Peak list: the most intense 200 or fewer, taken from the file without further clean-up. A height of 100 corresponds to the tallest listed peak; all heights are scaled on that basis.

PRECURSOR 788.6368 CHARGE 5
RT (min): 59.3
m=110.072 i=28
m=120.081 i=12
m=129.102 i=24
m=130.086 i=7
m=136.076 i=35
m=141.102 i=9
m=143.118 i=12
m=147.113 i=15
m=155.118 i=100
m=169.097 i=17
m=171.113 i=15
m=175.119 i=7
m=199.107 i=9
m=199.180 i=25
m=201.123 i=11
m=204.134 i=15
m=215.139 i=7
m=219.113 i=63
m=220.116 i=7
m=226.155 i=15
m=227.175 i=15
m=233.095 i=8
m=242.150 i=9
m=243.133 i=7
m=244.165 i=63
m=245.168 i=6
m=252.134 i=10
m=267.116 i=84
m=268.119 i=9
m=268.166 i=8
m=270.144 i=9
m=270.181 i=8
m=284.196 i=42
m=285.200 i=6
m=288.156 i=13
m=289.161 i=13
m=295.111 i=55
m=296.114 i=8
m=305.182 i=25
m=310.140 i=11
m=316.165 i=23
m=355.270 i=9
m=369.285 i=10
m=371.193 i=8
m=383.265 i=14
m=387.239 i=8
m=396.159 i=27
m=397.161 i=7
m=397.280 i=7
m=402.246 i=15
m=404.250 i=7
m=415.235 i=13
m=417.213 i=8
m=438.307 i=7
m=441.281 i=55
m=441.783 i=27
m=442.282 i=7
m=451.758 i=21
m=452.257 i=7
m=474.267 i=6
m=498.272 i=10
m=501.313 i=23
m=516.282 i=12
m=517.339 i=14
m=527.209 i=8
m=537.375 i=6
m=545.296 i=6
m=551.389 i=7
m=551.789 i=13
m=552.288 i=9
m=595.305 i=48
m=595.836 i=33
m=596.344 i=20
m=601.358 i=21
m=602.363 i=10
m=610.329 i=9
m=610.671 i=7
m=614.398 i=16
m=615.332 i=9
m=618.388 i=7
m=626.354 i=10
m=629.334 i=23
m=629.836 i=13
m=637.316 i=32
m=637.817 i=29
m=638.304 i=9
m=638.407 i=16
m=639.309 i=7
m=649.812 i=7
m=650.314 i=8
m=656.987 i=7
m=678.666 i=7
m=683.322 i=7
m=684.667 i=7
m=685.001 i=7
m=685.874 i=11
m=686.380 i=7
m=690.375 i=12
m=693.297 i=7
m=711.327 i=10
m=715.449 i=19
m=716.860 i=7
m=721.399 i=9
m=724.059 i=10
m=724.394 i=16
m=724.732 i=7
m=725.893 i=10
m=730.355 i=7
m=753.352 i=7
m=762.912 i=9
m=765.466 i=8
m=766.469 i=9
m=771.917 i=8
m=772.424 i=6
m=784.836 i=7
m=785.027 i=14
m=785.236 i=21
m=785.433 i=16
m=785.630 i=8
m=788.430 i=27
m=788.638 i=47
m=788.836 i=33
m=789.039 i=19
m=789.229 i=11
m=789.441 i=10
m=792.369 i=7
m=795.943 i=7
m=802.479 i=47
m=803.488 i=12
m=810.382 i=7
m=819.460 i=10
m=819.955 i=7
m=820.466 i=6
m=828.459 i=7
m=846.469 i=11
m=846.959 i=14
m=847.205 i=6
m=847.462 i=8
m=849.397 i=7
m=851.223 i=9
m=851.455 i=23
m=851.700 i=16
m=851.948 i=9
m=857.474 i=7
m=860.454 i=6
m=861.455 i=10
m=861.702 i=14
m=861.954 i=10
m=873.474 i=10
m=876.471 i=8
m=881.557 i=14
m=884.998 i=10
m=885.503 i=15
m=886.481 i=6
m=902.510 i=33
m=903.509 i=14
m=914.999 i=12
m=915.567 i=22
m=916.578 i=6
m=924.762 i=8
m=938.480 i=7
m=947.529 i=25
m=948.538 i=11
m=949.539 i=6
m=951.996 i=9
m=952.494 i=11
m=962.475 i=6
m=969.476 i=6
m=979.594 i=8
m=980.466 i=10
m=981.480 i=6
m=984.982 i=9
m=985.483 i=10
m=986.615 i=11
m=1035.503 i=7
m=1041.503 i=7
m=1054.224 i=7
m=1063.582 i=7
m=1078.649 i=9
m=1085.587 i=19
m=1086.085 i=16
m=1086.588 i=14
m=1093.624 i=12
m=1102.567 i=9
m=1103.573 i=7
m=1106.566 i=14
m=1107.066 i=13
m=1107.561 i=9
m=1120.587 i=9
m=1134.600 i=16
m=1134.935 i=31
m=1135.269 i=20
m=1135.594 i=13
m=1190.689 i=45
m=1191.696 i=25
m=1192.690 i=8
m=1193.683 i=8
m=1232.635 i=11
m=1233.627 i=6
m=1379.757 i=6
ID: (ac)-LLGIVPEANDGHLATLLPMLHTESALPPDGRPTLLPK (good, 90%)
Formula: C178H292N46O52S
Calculated mass: 3938.1339 Da
Intensity explained: 26%
Bonds covered: 9 of 36
Taxon: Homo sapiens
Measured neutral mass: 3938.148 Da
Order not fixed by the main ion series: L1-V5, P6-L17, P18-L20, E23-L26, P27-D29, G30-L35
Peak assignments:
- immonium H, 110.072
- y1-18, 129.102
- y1-17, 130.086
- y1, 147.113
- y2-18, 226.155
- y2, 244.165
- y2 M+1, 245.168
- internal-GIV, 270.181
- internal-LGI, 284.196
- internal-LGI M+1, 285.200
- internal-PPD, 310.140
- internal-LGIV, 383.265
- y8(2+), 441.281
- y8(2+) M+1, 441.783
- y8(2+) M+2, 442.282
- internal-PEAND, 527.209
- y17(3+), 610.329
- y20(3+), 724.059
- y20(3+) M+1, 724.394
- y20(3+) M+2, 724.732
- precursor-18(5+), 785.027
- precursor(5+), 788.638
- precursor(5+) M+1, 788.836
- precursor(5+) M+2, 789.039
- y15(2+), 795.943
- y16(2+), 846.469
- y8, 881.557
- y17(2+), 914.999
- y20(2+), 1085.587
- y20(2+) M+1, 1086.085
- y20(2+) M+2, 1086.588
- y32(3+), 1134.600
- y32(3+) M+1, 1134.935
- y32(3+) M+2, 1135.269
- y32(3+) M+3, 1135.594
- y11, 1190.689
- y11 M+1, 1191.696
- y11 M+2, 1192.690

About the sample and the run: Species of origin: Homo sapiens. The proteins were cleaved with trypsin. These are HCD spectra.